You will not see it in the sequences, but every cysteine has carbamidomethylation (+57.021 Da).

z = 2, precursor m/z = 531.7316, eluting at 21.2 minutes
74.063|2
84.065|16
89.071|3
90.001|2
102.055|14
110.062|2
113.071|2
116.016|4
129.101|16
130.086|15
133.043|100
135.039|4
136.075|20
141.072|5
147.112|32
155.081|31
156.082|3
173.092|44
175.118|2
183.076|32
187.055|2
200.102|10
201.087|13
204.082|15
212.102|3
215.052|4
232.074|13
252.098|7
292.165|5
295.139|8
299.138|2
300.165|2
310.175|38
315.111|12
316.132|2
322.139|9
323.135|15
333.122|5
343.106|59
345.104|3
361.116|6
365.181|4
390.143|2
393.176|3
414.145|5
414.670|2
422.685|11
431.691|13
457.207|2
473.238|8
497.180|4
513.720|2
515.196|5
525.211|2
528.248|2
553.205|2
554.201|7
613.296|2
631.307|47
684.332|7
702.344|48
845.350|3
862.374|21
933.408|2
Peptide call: EACATGYYK, 99%
PTMs: only the fixed ones
Elemental formula: C46H67N11O16S
Calculated monoisotopic mass: 1061.4488 Da
Measured neutral mass: 1061.449 Da
Stretches of unproven order: T5-G6
Marked peaks: a1 (102.06), y1-H2O (129.10), y1-NH3 (130.09), immonium C(cam) (133.04), immonium Y (136.08), y1 (147.11), a2 (173.09), b2-H2O (183.08), b2 (201.09), int. AC (232.07), y2-H2O (292.17), y2 (310.18), int. TGY (322.14), a3 (333.12), b3-H2O (343.11), b3 (361.12), int. CATG (390.14), int. ATGY (393.18), b4-H2O (414.15), y7-H2O^2+ (422.69), y7^2+ (431.69), y3 (473.24), b5-H2O (515.20), y5-H2O (613.30), y5 (631.31), y6-H2O (684.33), y6 (702.34), y7-NH3 (845.35), y7 (862.37), y8 (933.41)

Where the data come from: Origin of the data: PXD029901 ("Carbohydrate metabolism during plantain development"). The sample was sourced from Musa AAB Group. Enzymatic digestion was performed using trypsin. The instrument in this experiment was Q Exactive.